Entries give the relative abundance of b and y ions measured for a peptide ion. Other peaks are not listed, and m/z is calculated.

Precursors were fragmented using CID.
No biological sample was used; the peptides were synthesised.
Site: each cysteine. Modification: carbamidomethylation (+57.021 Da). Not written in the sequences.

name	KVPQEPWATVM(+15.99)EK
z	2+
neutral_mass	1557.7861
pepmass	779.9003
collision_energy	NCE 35
228.171 : 0.9 (b2+); 276.155 : 0.8 (y2+); 325.223 : 0.3 (b3+); 340.192 : 0.2 (b6++); 423.191 : 3.3 (y3+)
453.282 : 0.6 (b4+); 489.242 : 0.9 (y8++); 519.274 : 0.2 (b9++); 522.259 : 2.3 (y4+); 582.325 : 5.8 (b5+)
617.792 : 1.0 (y10++); 623.307 : 5.0 (y5+); 642.326 : 1.1 (b11++); 666.319 : 100.0 (y11++); 679.377 : 0.8 (b6+)
694.344 : 3.1 (y6+); 706.848 : 1.1 (b12++); 715.853 : 31.0 (y12++); 865.457 : 1.2 (b7+); 880.423 : 1.0 (y7+)
936.494 : 1.8 (b8+); 977.476 : 35.8 (y8+); 1037.542 : 1.1 (b9+); 1106.519 : 12.1 (y9+); 1136.610 : 3.1 (b10+)
1234.577 : 1.4 (y10+); 1283.645 : 1.7 (b11+); 1331.630 : 23.1 (y11+); 1412.688 : 2.3 (b12+); 1430.698 : 1.8 (y12+)

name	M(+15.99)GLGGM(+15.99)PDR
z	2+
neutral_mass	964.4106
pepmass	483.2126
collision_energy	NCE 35
175.119 : 5.4 (y1+); 205.064 : 18.7 (b2+); 267.621 : 0.6 (y4++); 290.146 : 11.2 (y2+); 318.148 : 31.0 (b3+)
324.642 : 1.6 (y6++); 375.170 : 7.9 (b4+); 381.184 : 6.5 (y7++); 387.199 : 32.1 (y3+); 409.695 : 2.1 (y8++)
432.191 : 4.3 (b5+); 534.234 : 5.7 (y4+); 579.227 : 12.9 (b6+); 591.255 : 19.0 (y5+); 648.277 : 100.0 (y6+)
676.279 : 1.2 (b7+); 761.361 : 11.1 (y7+); 791.306 : 5.2 (b8+); 818.383 : 5.9 (y8+)

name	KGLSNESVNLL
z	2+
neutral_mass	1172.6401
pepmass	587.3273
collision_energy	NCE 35
186.124 : 0.3 (b2+); 245.186 : 6.6 (y2+); 299.208 : 1.1 (b3+); 315.166 : 0.1 (b6++); 358.682 : 0.3 (b7++)
359.229 : 6.7 (y3+); 386.240 : 1.6 (b4+); 408.217 : 0.8 (b8++); 458.297 : 1.8 (y4+); 465.238 : 12.7 (b9++)
500.283 : 3.4 (b5+); 521.780 : 100.0 (b10++); 545.329 : 3.0 (y5+); 629.325 : 5.1 (b6+); 674.372 : 0.8 (y6+)
716.357 : 4.7 (b7+); 788.415 : 0.5 (y7+); 815.426 : 22.4 (b8+); 875.447 : 0.8 (y8+); 929.469 : 32.0 (b9+)
988.531 : 0.2 (y9+); 1042.553 : 7.7 (b10+); 1045.552 : 2.3 (y10+)